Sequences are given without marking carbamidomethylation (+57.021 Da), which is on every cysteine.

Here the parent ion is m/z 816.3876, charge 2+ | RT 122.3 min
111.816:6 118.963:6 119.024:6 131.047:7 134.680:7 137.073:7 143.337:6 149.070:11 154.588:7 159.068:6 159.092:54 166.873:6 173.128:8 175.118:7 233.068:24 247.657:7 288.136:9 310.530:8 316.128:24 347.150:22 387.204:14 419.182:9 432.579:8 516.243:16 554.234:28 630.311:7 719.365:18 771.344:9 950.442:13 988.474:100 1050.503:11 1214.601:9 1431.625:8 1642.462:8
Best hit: SLWEQPGDAGSISER
How sure: 90%
Close rivals: n/a
Error: +1.2 ppm; Intensity explained: 52%; Protein match: GIY-YIG domain-containing protein (LOC112290465, A0A2K1JMW9); Residues: 200-214; Taxon: Physcomitrium patens; Precursor neutral mass: 1630.761 Da; Stretches of unproven order: S1-L2, P6-D8, A9-E14
Assignments:
111.816 6 ?
118.963 6 ?
119.024 6 ?
131.047 7 ?
134.680 7 ?
137.073 7 ?
143.337 6 ?
149.070 11 ?
154.588 7 ?
159.068 6 ?
159.092 54 imm. W
166.873 6 ?
173.128 8 a2
175.118 7 y1
233.068 24 ?
247.657 7 ?
288.136 9 ?
310.530 8 ?
316.128 24 int. WE
347.150 22 ?
387.204 14 b3
419.182 9 ?
432.579 8 ?
516.243 16 b4
554.234 28 ?
630.311 7 y6-H2O
719.365 18 y7
771.344 9 ?
950.442 13 ?
988.474 100 y10
1050.503 11 ?
1214.601 9 ?
1431.625 8 y13
1642.462 8 ?

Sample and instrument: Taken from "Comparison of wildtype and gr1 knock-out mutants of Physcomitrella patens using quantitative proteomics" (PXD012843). The biological material was derived from Physcomitrium patens. The proteins were cleaved with trypsin. Acquisition: HCD on Q Exactive.